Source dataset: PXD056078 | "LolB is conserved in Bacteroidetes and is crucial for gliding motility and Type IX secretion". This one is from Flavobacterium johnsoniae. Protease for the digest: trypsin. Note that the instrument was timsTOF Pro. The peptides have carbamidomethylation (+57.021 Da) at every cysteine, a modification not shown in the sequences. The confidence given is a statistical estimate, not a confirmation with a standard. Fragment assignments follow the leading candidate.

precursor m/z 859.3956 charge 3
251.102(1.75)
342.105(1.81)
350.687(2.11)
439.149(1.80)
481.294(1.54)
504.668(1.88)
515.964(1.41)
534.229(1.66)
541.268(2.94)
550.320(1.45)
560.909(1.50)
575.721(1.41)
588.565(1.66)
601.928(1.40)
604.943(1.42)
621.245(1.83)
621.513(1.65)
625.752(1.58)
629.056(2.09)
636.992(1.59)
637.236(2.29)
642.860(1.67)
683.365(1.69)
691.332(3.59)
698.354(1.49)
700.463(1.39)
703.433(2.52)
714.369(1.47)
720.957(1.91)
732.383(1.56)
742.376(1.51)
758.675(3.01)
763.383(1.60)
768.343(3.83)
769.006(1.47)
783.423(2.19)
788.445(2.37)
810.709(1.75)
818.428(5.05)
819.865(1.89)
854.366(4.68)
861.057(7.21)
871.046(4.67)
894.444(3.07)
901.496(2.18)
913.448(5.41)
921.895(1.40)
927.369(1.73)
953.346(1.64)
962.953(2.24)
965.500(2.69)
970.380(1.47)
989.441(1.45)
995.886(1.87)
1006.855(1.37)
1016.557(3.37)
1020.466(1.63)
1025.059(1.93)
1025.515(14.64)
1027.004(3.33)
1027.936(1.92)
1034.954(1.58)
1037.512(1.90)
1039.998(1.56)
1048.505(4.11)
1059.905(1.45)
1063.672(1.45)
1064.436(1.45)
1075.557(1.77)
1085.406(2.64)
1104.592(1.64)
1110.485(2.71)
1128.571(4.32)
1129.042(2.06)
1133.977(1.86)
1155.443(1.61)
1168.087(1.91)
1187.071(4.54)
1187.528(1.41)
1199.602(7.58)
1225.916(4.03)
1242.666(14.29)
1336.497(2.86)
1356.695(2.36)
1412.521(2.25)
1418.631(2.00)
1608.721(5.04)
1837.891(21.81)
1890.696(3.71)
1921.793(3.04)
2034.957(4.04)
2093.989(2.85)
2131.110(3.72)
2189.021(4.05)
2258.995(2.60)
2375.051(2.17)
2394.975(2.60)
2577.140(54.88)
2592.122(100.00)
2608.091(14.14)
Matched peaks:
  637.24 b6-NH3
  788.45 y7
  953.35 b9-NH3
  970.38 b9
  1016.56 y9
  1128.57 y10-NH3
  1129.04 y20++
  1242.67 y11
  1356.70 y12
  2093.99 y19
Peptide: GFDYGNNAMDINPEDIESVNVLK, carrying a sodium ion in place of a proton (+21.982 Da) at an undetermined site
Estimated confidence: 40%
Measured neutral mass: 2575.165 Da